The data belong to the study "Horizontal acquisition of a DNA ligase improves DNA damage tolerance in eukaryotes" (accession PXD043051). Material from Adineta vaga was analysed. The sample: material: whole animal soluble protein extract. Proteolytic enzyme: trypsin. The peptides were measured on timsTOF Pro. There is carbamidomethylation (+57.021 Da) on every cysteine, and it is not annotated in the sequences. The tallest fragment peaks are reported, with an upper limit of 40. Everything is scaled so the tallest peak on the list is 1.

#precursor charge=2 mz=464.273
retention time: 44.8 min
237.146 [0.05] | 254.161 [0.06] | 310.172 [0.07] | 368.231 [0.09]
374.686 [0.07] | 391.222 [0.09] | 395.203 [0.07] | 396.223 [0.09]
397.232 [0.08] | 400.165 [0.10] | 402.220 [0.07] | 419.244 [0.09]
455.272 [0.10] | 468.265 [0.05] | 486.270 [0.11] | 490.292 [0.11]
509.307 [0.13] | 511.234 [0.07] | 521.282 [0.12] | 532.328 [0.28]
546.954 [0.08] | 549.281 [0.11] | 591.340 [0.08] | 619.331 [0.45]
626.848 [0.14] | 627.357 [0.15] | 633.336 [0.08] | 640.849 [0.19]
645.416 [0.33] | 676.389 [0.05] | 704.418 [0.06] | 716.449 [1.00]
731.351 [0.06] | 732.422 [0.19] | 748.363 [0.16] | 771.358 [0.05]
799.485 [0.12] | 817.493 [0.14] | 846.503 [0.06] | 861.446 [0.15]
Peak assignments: 368.231 a4, 396.223 b4, 402.220 y3-NH3, 419.244 y3, 455.272 parent-H2O++, 509.307 b5, 532.328 y4, 645.416 y5, 716.449 y6, 799.485 y7
Plausible peptides:
1) QT(-h2o)ALLLMR: fairly high
Modifications: dehydration on T2; Formula: C41H74N12O10S; Matched intensity: 41%; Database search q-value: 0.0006; Precursor neutral mass: 926.531 Da